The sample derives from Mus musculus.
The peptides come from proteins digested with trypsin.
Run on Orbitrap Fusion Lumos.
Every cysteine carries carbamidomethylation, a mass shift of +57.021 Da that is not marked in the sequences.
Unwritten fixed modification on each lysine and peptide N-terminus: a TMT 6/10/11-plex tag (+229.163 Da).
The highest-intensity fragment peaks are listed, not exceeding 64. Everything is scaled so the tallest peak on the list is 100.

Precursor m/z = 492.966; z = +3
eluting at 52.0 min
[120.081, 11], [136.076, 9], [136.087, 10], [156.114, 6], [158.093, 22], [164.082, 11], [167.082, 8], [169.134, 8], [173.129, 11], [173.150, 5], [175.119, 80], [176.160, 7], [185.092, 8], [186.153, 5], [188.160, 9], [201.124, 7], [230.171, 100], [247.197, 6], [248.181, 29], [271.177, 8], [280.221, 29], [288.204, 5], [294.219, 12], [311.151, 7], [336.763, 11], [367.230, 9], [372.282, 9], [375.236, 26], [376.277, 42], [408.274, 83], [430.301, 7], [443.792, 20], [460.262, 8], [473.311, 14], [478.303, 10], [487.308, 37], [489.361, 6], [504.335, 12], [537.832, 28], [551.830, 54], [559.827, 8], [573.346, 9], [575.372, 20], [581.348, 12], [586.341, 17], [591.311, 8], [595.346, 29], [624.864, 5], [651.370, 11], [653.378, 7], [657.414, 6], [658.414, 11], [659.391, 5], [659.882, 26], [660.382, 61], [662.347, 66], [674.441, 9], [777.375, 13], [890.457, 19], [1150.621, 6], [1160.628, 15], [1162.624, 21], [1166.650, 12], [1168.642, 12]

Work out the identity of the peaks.
230.17 = cleaved tag | 408.27 = b(3)²⁺ | 175.12 = y(1) | 662.35 = y(6) | 551.83 = b(6)²⁺ | 487.31 = b(5)²⁺ | 595.35 = b(7)²⁺ | 375.24 = y(3) | 158.09 = y(1)-NH3 | 443.79 = b(4)²⁺ | 890.46 = y(8) | 586.34 = b(7)-H2O²⁺ | 777.38 = y(7) | 294.22 = b(1)²⁺ | 173.13 = internal-SL-CO | 478.30 = b(5)-H2O²⁺ | 271.18 = y(2)-NH3 | 591.31 = y(5) | 201.12 = internal-SL | 288.20 = y(2)

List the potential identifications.
KLDASESLR, probability 99%

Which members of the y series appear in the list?
y1, y2, y3, y5, y6, y7 and y8.